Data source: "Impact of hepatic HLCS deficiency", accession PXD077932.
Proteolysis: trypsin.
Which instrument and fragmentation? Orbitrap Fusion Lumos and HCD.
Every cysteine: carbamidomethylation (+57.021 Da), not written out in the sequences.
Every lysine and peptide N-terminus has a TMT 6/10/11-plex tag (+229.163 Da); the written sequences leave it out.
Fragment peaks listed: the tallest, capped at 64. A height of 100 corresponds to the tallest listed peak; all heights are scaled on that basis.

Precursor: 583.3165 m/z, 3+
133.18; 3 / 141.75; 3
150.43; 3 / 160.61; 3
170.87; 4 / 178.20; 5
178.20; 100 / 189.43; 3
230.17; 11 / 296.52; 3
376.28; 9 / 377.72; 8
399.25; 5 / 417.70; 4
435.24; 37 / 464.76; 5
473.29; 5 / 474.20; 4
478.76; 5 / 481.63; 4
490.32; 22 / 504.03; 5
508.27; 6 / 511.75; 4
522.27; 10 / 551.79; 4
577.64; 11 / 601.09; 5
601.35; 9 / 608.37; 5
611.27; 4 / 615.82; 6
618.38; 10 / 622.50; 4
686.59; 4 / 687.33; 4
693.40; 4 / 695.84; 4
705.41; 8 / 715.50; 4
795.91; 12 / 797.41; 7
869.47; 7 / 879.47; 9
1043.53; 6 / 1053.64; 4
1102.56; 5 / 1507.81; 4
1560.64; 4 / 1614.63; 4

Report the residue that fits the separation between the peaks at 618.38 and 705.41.
A difference of 87.03 is observed; it matches serine (S), residue mass 87.03.

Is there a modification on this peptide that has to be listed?
Negative.

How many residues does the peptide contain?
Residue count: 12.

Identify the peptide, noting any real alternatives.
RPAAEDSSSQNK (0.99)

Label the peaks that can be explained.
- 435.24: b6²⁺
- 490.32: y2
- 230.17: whole tag
- 577.64: parent-NH3³⁺
- 522.27: b8²⁺
- 618.38: y3
- 879.47: y6
- 601.35: y3-NH3
- 376.28: y1
- 705.41: y4
- 377.72: b5²⁺
- 869.47: b6
- 1043.53: b8
- 478.76: b7²⁺
- 608.37: b4-NH3
- 473.29: y2-NH3

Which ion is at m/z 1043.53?
The signal at m/z 1043.53 is annotated b8: the first 8 residues (RPAAEDSS), charge 1+.

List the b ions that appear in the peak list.
b5, b6, b7 and b8.

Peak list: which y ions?
y1, y2, y3, y4 and y6.